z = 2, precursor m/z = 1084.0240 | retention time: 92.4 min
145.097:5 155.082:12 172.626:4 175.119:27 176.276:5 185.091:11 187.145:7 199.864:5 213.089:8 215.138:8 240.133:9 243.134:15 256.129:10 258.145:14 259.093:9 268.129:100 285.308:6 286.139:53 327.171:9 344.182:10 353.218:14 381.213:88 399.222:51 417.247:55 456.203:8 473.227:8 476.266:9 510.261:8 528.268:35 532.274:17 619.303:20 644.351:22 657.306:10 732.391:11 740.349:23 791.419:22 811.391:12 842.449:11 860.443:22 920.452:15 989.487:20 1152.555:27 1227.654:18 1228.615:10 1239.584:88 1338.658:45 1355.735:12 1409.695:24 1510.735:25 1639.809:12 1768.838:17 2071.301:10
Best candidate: (ac)-AATLEETAVSYEQLSDLER (prob. 0.99)
PTMs: acetylation on the N-terminus | Calculated monoisotopic mass: 2166.0328 Da | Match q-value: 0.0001
Ion assignments:
  175.12 y1+
  417.25 y3+
  532.27 y4+
  619.30 y5+
  732.39 y6+
  860.44 y7+
  989.49 y8+
  1152.56 y9+
  1239.58 y10+
  1338.66 y11+
  1409.70 y12+
  1510.74 y13+
  1639.81 y14+
  1768.84 y15+
  185.09 b2+
  286.14 b3+
  399.22 b4+
  528.27 b5+
  657.31 b6+
  842.45 y7-H2O+
  268.13 b3-H2O+
  381.21 b4-H2O+
  510.26 b5-H2O+
  740.35 b7-H2O+
  811.39 b8-H2O+
  258.15 a3+
  187.15 int TL-CO
  215.14 int TL
  243.13 int LE
  259.09 int EE
  344.18 int TLE
  473.23 int TLEE

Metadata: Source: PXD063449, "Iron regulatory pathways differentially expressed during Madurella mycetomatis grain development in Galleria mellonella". Taxonomy: Madurella mycetomatis. Sample conditions: strain: MM55; material: mycelia; treatment: iron limitation; time: 7 days; medium: iron-deplete yeast nitrogen base with glucose and glutamine, pH 6.5; extract: SDS lysate, FASP tryptic digest. Digest: trypsin. Instrument = Q Exactive; fragmentation = HCD.